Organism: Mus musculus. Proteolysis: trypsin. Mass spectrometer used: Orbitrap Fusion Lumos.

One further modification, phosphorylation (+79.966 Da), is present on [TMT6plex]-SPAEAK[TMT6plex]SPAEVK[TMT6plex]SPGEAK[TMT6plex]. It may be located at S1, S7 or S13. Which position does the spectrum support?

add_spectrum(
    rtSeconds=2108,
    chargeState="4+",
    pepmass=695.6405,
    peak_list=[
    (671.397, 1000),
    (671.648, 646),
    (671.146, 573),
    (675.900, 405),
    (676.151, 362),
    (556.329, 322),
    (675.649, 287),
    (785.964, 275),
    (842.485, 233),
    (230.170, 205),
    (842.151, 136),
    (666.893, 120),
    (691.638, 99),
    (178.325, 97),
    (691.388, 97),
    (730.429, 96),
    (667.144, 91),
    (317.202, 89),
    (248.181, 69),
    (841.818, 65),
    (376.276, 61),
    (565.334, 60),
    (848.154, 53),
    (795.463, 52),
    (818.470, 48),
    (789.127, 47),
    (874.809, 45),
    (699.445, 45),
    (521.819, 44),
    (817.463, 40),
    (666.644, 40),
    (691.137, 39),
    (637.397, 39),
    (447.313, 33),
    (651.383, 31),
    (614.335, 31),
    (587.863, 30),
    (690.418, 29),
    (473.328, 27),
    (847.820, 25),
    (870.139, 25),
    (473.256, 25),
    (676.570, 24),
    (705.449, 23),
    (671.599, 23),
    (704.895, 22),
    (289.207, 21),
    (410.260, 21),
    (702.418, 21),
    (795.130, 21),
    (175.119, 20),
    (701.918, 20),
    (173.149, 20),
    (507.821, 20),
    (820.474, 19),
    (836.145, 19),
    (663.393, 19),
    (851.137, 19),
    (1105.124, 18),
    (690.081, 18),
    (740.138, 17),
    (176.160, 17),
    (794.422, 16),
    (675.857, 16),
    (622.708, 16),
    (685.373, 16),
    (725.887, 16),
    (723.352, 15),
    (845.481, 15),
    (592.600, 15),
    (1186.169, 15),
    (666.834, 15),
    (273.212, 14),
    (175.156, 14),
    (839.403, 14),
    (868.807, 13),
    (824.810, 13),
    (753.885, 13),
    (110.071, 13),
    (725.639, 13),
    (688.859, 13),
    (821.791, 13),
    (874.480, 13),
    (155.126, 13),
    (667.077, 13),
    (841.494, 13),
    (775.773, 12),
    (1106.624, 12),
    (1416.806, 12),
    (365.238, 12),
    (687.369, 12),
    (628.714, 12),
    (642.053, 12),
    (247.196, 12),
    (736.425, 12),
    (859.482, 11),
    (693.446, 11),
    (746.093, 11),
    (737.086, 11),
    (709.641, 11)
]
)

A modification at S7 accounts for b1 at 317.202, b6++ at 521.819 and b4 at 614.335, whereas one at S1 does not. The signal assigned to y8++ at 637.397, y11++ at 785.964 and y6 at 817.463 is compatible with S7 and not with S13. S7 carries the modification: [TMT6plex]-SPAEAK[TMT6plex]S[Phospho]PAEVK[TMT6plex]SPGEAK[TMT6plex].

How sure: very high
Identified fragments: {"376.276": "y1", "447.313": "y2", "730.429": "y5", "817.463": "y6", "587.863": "y7++", "637.397": "y8++", "701.918": "y9++", "785.964": "y11++", "821.791": "y17+++", "317.202": "b1", "614.335": "b4", "685.373": "b5", "521.819": "b6++", "753.885": "b10++", "820.474": "y12-H3PO4++", "556.329": "b7-H3PO4++", "704.895": "b10-H3PO4++", "289.207": "a1", "671.146": "p-H3PO4++++", "691.137": "p-H2O++++", "691.388": "p-NH3++++", "841.494": "internal PAEVK[TMT6plex]S", "230.170": "whole tag", "671.397": "p-H3PO4++++ iso1", "671.648": "p-H3PO4++++ iso2", "691.638": "p-NH3++++ iso1", "702.418": "y9++ iso1"}